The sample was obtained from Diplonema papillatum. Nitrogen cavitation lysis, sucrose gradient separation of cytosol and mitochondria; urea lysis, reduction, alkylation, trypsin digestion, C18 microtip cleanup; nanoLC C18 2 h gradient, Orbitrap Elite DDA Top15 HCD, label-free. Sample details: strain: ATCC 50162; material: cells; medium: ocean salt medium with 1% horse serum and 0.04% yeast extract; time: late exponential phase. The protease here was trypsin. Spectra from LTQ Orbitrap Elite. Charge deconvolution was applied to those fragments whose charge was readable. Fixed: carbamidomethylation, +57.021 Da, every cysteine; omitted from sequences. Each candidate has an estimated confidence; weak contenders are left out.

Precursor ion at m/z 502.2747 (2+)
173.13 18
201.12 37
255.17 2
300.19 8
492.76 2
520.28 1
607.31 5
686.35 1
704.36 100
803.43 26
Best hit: SIVPSGASTGK [90%]
Chemical formula: C42H74N12O16
Source protein: phosphopyruvate hydratase (A0A0B6VRV3)
Position in protein: 34-44
Neutral mass: 1002.535 Da
Marked peaks: y8 (704.36); b2 (201.12); y9 (803.43); a2 (173.13); b3 (300.19); y7 (607.31); y6 (520.28); y8-H2O (686.35)